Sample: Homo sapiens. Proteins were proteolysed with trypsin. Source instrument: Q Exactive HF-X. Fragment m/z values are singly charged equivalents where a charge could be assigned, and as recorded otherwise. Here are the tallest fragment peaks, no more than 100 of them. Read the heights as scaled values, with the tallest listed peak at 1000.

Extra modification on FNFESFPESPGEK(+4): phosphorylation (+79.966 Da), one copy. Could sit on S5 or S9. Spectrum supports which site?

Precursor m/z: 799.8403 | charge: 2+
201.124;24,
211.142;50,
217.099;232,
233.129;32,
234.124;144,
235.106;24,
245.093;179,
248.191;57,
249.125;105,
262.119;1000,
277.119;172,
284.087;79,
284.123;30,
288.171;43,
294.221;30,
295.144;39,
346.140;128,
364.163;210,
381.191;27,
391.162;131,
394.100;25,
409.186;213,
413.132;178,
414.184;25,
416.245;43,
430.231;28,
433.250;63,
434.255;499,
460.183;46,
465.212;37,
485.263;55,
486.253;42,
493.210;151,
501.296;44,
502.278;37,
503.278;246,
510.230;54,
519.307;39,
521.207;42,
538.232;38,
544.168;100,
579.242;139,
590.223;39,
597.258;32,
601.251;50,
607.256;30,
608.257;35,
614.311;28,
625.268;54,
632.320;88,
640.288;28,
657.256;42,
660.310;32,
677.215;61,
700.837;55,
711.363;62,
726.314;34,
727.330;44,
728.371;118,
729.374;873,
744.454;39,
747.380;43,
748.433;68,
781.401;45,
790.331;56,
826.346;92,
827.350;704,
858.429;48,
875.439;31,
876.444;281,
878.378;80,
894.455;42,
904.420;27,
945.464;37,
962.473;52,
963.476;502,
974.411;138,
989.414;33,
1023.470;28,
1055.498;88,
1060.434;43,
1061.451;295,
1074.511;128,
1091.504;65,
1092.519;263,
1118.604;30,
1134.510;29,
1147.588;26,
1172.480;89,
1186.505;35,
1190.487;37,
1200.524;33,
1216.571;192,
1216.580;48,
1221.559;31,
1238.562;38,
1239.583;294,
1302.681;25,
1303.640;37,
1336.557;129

S9 is the site: FNFESFPES(ph)PGEK(+4). Localization to S9 is in line with b5 at 625.268, y7 at 827.350 and y8 at 974.411; localization to S5 is not.

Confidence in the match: confident, 99%
Annotated peaks: 262.12 = b2 | 729.37 = y7-H3PO4 | 827.35 = y7 | 963.48 = y9-H3PO4 | 434.26 = y4 | 1061.45 = y9 | 1239.58 = y11-H3PO4 | 876.44 = y8-H3PO4 | 1092.52 = y10-H3PO4 | 503.28 = y5-H3PO4 | 217.10 = SF-H2O internal | 409.19 = b3 | 245.09 = b2-NH3 | 277.12 = FE internal | 234.12 = a2 | 974.41 = y8 | 391.16 = NFE internal | 249.13 = FE-CO internal | 1172.48 = y10-H2O | 632.32 = y6-H3PO4 | 677.22 = PES(ph)PGE internal | 625.27 = b5 | 601.25 = y5 | 416.25 = y4-H2O | 521.21 = b4-NH3 | 538.23 = b4 | 1190.49 = y10 | 726.31 = y12(2+) | 284.12 = PGE internal | 607.26 = b5-H2O | 381.19 = a3 | 414.18 = y7(2+) | 394.10 = PES(ph) internal | 235.11 = SF internal